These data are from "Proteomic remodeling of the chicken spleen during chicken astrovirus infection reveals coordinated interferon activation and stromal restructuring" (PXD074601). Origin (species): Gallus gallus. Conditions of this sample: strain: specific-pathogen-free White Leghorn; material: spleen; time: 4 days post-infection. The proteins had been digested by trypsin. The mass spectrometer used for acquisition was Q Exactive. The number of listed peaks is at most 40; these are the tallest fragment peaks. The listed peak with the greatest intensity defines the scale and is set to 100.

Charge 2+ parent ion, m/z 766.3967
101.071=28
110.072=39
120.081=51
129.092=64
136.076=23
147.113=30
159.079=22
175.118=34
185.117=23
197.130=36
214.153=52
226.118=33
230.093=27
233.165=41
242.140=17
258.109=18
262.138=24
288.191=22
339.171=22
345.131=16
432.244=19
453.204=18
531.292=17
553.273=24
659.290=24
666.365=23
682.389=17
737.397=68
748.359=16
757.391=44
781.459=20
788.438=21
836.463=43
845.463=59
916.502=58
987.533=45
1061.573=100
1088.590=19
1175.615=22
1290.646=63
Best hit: QIDNPQVALYQSR, 0.99
Formula: C66H106N20O22
Monoisotopic mass: 1530.7791 Da
Bonds covered: 8 of 12
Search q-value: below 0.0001
Precursor neutral mass: 1530.779 Da
Annotated peaks:
101.071=28 <a1>
110.072=39 <n/a>
120.081=51 <n/a>
129.092=64 <n/a>
136.076=23 <imm. Y>
147.113=30 <n/a>
159.079=22 <n/a>
175.118=34 <y1>
185.117=23 <n/a>
197.130=36 <n/a>
214.153=52 <a2>
226.118=33 <internal-PQ>
230.093=27 <n/a>
233.165=41 <n/a>
242.140=17 <n/a>
258.109=18 <n/a>
262.138=24 <n/a>
288.191=22 <n/a>
339.171=22 <b3-H2O>
345.131=16 <n/a>
432.244=19 <n/a>
453.204=18 <b4-H2O>
531.292=17 <y9²⁺>
553.273=24 <y4>
659.290=24 <n/a>
666.365=23 <y5>
682.389=17 <n/a>
737.397=68 <y6>
748.359=16 <n/a>
757.391=44 <p-H2O²⁺>
781.459=20 <n/a>
788.438=21 <n/a>
836.463=43 <y7>
845.463=59 <n/a>
916.502=58 <n/a>
987.533=45 <n/a>
1061.573=100 <y9>
1088.590=19 <n/a>
1175.615=22 <y10>
1290.646=63 <y11>